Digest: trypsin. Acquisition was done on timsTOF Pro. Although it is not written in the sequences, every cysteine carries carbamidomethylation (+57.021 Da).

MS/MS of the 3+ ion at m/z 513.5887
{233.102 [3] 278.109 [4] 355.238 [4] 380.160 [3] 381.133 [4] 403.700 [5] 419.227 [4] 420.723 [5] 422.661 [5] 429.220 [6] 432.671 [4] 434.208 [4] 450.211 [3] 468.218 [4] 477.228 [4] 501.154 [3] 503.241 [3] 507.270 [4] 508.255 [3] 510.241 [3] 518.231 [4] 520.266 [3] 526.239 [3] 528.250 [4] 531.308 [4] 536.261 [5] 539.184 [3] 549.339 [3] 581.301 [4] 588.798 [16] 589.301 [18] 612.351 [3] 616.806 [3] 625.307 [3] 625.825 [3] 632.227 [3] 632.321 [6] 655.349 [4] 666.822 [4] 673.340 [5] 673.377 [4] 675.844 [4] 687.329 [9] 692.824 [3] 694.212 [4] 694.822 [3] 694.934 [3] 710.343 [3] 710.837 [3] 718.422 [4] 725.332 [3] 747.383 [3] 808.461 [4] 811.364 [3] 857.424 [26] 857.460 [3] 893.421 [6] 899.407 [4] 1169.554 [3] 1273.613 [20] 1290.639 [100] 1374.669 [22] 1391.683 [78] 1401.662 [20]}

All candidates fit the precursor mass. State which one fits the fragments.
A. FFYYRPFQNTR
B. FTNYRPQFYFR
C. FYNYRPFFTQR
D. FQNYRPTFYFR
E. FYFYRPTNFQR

B

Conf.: 0.99
Annotation:
- y6^2, 429.22
- y3-17, 468.22
- y7^2, 507.27
- b4, 526.24
- y8^2, 588.80
- y8^2 isotope, 589.30
- y4, 632.32
- y6, 857.42
- y9-17, 1273.61
- y9, 1290.64
- y10-17, 1374.67
- y10, 1391.68